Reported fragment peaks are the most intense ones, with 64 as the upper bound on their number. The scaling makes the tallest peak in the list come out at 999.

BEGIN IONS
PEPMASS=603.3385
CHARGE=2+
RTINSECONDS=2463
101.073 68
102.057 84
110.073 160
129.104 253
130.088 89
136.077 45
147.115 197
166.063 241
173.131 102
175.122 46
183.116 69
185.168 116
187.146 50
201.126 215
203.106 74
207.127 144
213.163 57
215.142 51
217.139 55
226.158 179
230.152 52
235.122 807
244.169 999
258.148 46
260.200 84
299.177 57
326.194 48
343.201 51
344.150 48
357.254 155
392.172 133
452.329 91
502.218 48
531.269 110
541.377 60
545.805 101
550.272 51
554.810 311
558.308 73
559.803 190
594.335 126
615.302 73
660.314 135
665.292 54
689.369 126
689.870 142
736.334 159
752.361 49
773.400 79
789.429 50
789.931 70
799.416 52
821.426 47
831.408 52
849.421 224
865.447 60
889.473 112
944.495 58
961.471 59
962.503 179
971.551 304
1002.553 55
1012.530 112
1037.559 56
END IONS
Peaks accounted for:
102.057	immonium E
110.073	immonium H
129.104	y1-H2O
130.088	y1-NH3
147.115	y1
207.127	a2
226.158	y2-H2O
235.122	b2
244.169	y2
344.150	EVD internal
357.254	y3
452.329	y4-H2O
541.377	y5
545.805	y10-H2O++
550.272	b5
554.810	y10++
594.335	parent-H2O++
665.292	b6
736.334	b7
821.426	a8
831.408	b8-H2O
849.421	b8
944.495	b9-H2O
962.503	b9
971.551	y9
Sequence: PHSEVDAILPK
Match probability: 85%
Close rivals: PHTDVDAILPK (confidence 15%)
More than one peptide fits the precursor and some of the fragments.
PTMs: none
Molecular formula: C54H88N14O17
Theoretical neutral mass: 1204.6452 Da
Precursor mass error: +14.3 ppm
Matched intensity: 60%
Species: Carnobacterium maltaromaticum
Measured neutral mass: 1204.662 Da
Order not fixed by the main ion series: S3-V5

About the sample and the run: Conditions of this sample: material: bacterial cells; medium: meat simulation medium; time: exponential growth phase. Proteolysis: trypsin. Peptides were fragmented with HCD and the spectra were recorded on Q Exactive HF-X.